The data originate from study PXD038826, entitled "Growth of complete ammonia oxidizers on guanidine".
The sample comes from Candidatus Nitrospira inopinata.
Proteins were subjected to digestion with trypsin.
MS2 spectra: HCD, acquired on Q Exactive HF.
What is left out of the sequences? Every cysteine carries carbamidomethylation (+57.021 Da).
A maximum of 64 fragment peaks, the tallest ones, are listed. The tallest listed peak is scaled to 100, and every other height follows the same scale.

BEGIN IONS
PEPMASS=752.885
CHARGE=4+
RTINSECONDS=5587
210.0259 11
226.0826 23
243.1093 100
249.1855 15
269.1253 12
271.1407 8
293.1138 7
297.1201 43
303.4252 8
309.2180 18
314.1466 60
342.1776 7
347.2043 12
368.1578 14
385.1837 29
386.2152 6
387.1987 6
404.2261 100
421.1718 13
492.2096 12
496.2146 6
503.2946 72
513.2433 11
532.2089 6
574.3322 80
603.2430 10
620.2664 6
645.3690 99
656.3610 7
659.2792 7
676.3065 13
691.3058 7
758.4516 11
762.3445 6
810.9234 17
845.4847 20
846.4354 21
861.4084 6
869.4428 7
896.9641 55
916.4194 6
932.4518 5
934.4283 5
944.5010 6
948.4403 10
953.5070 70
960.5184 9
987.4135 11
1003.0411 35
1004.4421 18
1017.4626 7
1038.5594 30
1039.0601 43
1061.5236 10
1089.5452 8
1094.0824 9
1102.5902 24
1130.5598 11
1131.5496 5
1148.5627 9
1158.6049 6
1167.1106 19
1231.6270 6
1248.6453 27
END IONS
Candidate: (carb)-QAAAQYEQAVLTAFREVEDSLAAVGTAR, probability 85%
PTMs: carbamylation on the N-terminus | Molecular formula: C129H206N38O45 | Calculated mass: 3007.4999 Da | Bond coverage: 20 of 27 | Organism: Candidatus Nitrospira
Labelled peaks: 226.0826: b2-NH3, 243.1093: b2, 271.1407: int(AAQ), 293.1138: int(YE), 297.1201: b3-NH3, 314.1466: b3, 342.1776: int(AAAQ), 347.2043: y3, 368.1578: b4-NH3, 385.1837: b4, 386.2152: y4-H2O, 387.1987: y4-NH3, 404.2261: y4, 421.1718: int(QYE), 492.2096: int(AQYE), 496.2146: b5-NH3, 503.2946: y5, 513.2433: b5, 574.3322: y6, 645.3690: y7, 659.2792: b6-NH3, 676.3065: b6, 758.4516: y8, 810.9234: y15^2+, 845.4847: y9, 846.4354: b15^2+, 896.9641: y17^2+, 944.5010: y18-H2O^2+, 953.5070: y18^2+, 960.5184: y10, 987.4135: b9-NH3, 1003.0411: y19^2+, 1004.4421: b9, 1038.5594: y20^2+, 1039.0601: y20^2+ iso1, 1094.0824: y21-NH3^2+, 1102.5902: y21^2+, 1158.6049: y22-NH3^2+, 1167.1106: y22^2+, 1248.6453: y23^2+